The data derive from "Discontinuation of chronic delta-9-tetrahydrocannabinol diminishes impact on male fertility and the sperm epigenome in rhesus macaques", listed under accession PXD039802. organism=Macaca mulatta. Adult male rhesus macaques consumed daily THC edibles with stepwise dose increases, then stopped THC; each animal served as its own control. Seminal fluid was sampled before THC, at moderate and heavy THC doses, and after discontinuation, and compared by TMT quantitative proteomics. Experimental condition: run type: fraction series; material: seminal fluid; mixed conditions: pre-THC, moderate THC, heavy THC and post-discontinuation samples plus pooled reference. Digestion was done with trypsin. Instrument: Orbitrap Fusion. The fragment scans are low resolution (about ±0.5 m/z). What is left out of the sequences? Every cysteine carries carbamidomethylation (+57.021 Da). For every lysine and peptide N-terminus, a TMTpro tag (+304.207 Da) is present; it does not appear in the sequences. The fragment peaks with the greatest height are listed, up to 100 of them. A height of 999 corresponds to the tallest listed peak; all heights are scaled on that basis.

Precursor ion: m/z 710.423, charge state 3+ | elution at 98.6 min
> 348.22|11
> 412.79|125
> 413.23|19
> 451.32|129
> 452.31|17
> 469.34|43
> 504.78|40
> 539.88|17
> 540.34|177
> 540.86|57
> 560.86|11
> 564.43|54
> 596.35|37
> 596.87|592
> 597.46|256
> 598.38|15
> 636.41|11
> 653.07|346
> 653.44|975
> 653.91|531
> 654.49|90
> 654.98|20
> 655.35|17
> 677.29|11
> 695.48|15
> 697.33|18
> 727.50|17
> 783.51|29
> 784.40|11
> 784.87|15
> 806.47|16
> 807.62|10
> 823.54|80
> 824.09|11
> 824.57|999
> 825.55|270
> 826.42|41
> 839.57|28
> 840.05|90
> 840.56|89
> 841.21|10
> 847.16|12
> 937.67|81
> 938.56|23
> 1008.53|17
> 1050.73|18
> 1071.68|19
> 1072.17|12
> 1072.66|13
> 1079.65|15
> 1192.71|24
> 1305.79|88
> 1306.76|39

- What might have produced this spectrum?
  AIM[Oxidation]ESGVAIIPYLK (99%)

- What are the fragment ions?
  y4(2+) 412.79 | y1 451.32 | y1 isotope 452.31 | y5(2+) 469.34 | b7(2+) 504.78 | b8(2+) 540.34 | y2 564.43 | b9(2+) 596.87 | b10(2+) 653.44 | b12(2+) 783.51 | y4 824.57 | y4 isotope 825.55 | b13(2+) 840.05 | y5 937.67 | y5 isotope 938.56 | b7 1008.53 | b8 1079.65 | b9 1192.71 | b10 1305.79 | b10 isotope 1306.76

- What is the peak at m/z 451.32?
  The identity of the m/z 451.32 peak is y1: the last residue (K), charge 1+.

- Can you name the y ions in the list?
  y1, y2, y4 and y5.

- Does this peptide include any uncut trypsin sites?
  Count: 0.

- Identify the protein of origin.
  Carboxylic ester hydrolase (CES5A, F7AIM4), residues 276 to 289; number of other genes with the same peptide: 1.